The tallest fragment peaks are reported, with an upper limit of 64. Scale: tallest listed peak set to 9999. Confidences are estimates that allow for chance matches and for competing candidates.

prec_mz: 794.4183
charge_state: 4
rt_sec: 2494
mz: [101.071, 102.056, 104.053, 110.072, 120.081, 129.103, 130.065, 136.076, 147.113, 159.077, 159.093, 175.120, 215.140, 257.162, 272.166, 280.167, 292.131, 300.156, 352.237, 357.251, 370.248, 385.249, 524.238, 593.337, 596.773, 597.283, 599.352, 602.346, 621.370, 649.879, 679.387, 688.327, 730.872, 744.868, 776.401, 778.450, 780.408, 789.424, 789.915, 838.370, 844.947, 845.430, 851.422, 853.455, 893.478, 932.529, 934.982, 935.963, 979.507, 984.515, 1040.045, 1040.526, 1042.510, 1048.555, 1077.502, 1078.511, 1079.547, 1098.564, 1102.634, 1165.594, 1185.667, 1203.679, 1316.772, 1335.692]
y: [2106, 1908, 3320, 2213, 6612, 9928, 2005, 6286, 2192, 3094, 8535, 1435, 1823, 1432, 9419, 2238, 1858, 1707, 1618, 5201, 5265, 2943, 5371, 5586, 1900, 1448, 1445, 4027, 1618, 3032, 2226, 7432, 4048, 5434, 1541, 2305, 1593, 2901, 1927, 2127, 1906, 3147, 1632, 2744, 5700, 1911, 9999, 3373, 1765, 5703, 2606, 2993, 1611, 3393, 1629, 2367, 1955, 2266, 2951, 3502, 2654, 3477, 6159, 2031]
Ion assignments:
- y15^2, 934.982
- y1-H2O, 129.103
- imm W, 159.093
- b3-H2O^2, 120.081
- imm Y, 136.076
- y16^2, 984.515
- b9, 893.478
- int. PPDVD, 524.238
- b4, 370.248
- y3, 357.251
- y9, 1165.594
- y17^2, 1048.555
- y13^2, 789.424
- y14^2, 853.455
- y17-NH3^2, 1040.045
- b8, 778.450
- b19^2, 1098.564
- b7, 679.387
- y1, 147.113
- a2, 101.071
- y11, 1335.692
- b10, 1079.547
- precursor-H2O^4, 789.915
- imm E, 102.056
- y14-NH3^2, 844.947
- int. YQ, 292.131
- y8, 979.507
- int. LEG, 300.156
- y7, 851.422
- b4-H2O, 352.237
- y5, 621.370
- y13-H2O^2, 780.408
- b3, 257.162
Rank 1: AGKLPPDVDWQVYQLEGIWKDDTYPIK
How sure: confident, 99%
Mods: none
Monoisotopic mass: 3173.6074 Da
Precursor mass error: +11.6 ppm
Matched intensity: 54%
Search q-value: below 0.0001
Protein's organism: Nitratidesulfovibrio vulgaris
Neutral mass: 3173.644 Da
Residues whose order the peaks leave open: A1-K3, P5-D7, L15-E16, G17-I18, T23-Y24, P25-I26

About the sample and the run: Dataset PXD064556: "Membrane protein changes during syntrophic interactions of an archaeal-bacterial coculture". Species listed for the study: Nitratidesulfovibrio vulgaris str. Hildenborough and Methanococcus maripaludis S2. Proteolysis: trypsin. Measured on Orbitrap Exploris 480 (HCD).